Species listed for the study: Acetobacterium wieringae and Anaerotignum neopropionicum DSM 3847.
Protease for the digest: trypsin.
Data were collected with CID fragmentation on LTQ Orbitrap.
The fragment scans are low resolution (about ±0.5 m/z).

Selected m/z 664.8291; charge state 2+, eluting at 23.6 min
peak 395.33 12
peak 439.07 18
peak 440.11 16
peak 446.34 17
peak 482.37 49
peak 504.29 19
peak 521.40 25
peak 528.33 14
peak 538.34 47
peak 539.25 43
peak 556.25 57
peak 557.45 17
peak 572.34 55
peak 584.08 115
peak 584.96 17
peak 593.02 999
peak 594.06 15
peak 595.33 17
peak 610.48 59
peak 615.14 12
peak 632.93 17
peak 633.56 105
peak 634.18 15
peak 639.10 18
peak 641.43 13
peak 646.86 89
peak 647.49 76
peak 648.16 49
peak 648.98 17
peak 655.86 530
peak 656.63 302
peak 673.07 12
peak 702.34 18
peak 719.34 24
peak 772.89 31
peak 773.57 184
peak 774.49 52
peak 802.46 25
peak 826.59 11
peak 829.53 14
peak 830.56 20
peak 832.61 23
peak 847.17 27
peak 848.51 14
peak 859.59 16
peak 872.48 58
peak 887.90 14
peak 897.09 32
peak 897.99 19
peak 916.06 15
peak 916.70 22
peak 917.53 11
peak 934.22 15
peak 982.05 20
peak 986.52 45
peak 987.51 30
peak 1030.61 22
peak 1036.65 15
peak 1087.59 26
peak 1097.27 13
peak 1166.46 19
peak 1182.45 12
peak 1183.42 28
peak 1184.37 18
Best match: GSPTNVYQSFTK (0.99)
Modifications: none
Explained intensity: 61%
Backbone bonds with an ion: 7 of 11
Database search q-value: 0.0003
Species: Anaerotignum neopropionicum
Order not shown by the fragments: G1-S2, S9-K12
Assigned peaks:
| m/z | ion |
|---|---|
| 593.02 | y10^2+ |
| 655.86 | parent-18^2+ |
| 773.57 | y6 |
| 584.08 | y10-18^2+ |
| 610.48 | y5 |
| 872.48 | y7 |
| 556.25 | b6 |
| 774.49 | y6 13C |
| 482.37 | y4 |
| 538.34 | b6-18 |
| 986.52 | y8 |
| 987.51 | y8 13C |
| 1087.59 | y9 |
| 719.34 | b7 |
| 830.56 | b8-17 |